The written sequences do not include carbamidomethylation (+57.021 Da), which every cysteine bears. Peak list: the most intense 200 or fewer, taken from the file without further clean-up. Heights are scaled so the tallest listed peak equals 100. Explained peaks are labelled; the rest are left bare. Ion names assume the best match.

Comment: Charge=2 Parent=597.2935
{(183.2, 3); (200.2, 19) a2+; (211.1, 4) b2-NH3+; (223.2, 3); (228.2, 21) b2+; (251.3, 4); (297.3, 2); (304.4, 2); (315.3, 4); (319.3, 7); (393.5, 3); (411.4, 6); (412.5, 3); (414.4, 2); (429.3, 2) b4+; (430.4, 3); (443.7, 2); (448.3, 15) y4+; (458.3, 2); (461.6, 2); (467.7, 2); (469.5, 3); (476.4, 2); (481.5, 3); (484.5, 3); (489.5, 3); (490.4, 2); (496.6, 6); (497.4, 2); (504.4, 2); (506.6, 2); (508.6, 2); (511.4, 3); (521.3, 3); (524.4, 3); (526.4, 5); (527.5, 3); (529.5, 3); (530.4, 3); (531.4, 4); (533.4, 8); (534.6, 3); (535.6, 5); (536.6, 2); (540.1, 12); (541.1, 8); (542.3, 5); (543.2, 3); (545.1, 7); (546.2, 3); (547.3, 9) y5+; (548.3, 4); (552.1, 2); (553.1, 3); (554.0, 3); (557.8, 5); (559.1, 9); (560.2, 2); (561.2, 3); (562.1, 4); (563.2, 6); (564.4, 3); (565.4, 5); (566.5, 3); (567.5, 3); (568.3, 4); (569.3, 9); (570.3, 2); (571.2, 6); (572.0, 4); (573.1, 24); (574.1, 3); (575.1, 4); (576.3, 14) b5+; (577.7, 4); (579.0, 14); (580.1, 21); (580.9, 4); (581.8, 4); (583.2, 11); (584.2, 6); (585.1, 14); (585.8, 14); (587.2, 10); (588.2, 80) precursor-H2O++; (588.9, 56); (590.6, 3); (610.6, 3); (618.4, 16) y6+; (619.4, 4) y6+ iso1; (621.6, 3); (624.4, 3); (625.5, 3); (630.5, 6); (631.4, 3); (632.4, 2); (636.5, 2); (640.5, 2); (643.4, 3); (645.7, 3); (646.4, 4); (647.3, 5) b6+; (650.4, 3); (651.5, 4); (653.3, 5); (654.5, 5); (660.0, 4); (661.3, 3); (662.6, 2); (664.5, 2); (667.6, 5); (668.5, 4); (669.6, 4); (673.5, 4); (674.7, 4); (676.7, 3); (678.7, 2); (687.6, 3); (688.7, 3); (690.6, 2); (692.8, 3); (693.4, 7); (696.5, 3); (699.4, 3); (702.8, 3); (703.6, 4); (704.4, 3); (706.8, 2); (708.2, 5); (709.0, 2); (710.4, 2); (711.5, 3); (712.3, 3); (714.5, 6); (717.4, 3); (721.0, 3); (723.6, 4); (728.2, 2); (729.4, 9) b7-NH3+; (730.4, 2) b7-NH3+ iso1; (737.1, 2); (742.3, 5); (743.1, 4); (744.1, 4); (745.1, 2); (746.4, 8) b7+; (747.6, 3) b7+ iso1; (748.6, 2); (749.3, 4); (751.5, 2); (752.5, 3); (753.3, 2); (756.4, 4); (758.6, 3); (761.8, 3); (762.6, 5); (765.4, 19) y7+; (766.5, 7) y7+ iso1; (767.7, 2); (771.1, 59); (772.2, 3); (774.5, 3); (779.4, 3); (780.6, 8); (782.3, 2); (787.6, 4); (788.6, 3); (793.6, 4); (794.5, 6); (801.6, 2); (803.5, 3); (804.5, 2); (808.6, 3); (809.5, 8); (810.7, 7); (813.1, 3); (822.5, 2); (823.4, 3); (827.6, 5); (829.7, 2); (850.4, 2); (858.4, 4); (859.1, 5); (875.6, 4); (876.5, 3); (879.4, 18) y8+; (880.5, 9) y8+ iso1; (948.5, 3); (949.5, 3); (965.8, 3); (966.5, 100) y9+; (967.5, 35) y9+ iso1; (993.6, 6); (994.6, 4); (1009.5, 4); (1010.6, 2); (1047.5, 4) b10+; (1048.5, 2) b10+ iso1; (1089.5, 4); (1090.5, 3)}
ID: NLSNFAVEGDK
Confidence: 99%
PTMs: none
Chemical formula: C51H80N14O19
Bonds covered: 7 of 10

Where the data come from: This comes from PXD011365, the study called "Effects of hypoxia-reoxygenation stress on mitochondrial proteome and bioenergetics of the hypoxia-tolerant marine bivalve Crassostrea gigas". Sample origin: Magallana gigas. Gill mitochondria isolated; total proteins separated by 1D PAGE and in-gel trypsin digested (LTQ Orbitrap Classic), or phosphoproteins enriched with Pro-Q Diamond, short 1D PAGE cleanup, in-gel digestion, StageTips; C18 nanoLC, data-dependent CID MS/MS on LTQ Orbitrap Velos. The sample: material: gill mitochondria; extract: phosphoprotein-enriched mitochondrial proteins. The protease used was trypsin. Fragment tolerance: 0.5 m/z.